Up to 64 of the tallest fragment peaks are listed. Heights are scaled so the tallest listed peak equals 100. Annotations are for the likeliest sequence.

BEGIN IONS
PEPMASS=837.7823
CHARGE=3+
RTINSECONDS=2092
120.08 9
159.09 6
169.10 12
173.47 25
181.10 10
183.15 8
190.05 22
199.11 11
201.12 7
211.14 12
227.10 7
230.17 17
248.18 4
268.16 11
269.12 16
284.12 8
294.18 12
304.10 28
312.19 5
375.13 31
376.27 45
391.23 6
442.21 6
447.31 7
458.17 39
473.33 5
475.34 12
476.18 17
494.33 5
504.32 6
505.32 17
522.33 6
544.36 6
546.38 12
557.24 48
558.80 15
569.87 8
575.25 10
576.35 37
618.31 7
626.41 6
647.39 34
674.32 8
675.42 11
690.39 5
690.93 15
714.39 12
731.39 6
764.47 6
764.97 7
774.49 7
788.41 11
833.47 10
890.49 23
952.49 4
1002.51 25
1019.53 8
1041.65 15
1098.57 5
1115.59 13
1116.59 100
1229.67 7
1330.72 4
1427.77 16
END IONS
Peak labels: 159.09 -> W immonium; 181.10 -> int PT-H2O; 183.15 -> int LP-CO; 190.05 -> b1; 199.11 -> int PT; 201.12 -> int TV; 211.14 -> int LP; 227.10 -> int PE; 230.17 -> intact tag; 284.12 -> int PEG; 294.18 -> int LPT-H2O; 304.10 -> b2; 312.19 -> int LPT; 375.13 -> b3; 376.27 -> y1; 458.17 -> b4-H2O; 476.18 -> b4; 505.32 -> y2; 522.33 -> int PLPTL; 557.24 -> b5-H2O; 558.80 -> y8²⁺; 575.25 -> b5; 576.35 -> y3; 647.39 -> y4; 674.32 -> b6; 714.39 -> y11²⁺; 833.47 -> y5; 890.49 -> y6; 1002.51 -> y7-NH3; 1019.53 -> y7; 1098.57 -> y8-H2O; 1116.59 -> y8; 1229.67 -> y9; 1330.72 -> y10; 1427.77 -> y11
Possible sequences: {"(ac)-M(ox)NATVVSLPLPTLPEGWAAEK(tmt)": 0.99}
Share of listed intensity explained: 72%
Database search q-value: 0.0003
Protein match: Putative ribosome associated protein (CTHT_0006310, G0RYD6)
Residues: 1-21
Order not fixed by the main ion series: S7-L10

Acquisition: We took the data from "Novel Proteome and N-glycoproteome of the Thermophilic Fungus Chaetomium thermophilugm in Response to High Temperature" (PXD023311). The analysed material came from Thermochaetoides thermophila. The sample: strain: CGMCC 3.17990; material: mycelium; medium: CCM medium; time: 3 days growth; temperature: 30, 50 and 55 °C mixed in one TMT set; fraction: 6. Proteins were subjected to digestion with trypsin. Which instrument and fragmentation? Q Exactive Plus and HCD.